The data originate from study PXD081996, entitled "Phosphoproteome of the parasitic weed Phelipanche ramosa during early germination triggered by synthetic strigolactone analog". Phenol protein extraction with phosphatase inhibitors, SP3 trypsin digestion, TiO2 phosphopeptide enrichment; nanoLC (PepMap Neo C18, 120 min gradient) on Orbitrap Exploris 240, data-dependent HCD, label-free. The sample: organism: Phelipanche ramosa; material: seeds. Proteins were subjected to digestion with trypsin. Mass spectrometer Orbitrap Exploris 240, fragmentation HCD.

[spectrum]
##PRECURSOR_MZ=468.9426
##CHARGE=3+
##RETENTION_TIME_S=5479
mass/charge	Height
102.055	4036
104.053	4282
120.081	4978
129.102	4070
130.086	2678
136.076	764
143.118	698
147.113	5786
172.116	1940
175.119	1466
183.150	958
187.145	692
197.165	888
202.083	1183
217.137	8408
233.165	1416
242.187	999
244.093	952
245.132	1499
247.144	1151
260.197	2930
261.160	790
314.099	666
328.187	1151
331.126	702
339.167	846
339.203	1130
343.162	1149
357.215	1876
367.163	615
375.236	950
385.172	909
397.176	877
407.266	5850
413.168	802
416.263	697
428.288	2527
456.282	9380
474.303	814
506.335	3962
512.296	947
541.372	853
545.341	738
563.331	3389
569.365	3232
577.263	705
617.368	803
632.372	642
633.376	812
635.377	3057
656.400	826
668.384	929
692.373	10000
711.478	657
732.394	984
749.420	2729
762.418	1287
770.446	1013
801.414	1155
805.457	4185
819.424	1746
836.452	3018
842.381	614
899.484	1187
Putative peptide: KLDVLSNEVFIK
Posterior probability: 99%
Competing matches: none close
Modifications: none
Molecular formula: C65H109N15O19
Calculated monoisotopic mass: 1403.8024 Da
Precursor error: +2.5 ppm
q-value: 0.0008
Precursor neutral mass: 1403.806 Da
Explained peaks:
- 456.28: b4
- 407.27: y3
- 147.11: y1
- 120.08: imm. F
- 129.10: y1-H2O
- 102.06: imm. E
- 506.34: y4
- 569.37: b5
- 635.38: y5
- 836.45: y7
- 260.20: y2
- 749.42: y6
- 130.09: y1-NH3
- 428.29: a4
- 357.22: b3
- 819.42: y7-NH3
- 233.17: internal FI-CO
- 899.48: b8
- 202.08: internal SN
- 247.14: internal VF
- 328.19: internal LDV
- 343.16: internal NEV
- 339.20: b3-H2O
- 770.45: b7
- 242.19: b2
- 732.39: y6-NH3
- 244.09: internal NE
- 541.37: a5
- 656.40: b6
- 617.37: y5-H2O
- 261.16: internal FI
- 331.13: internal SNE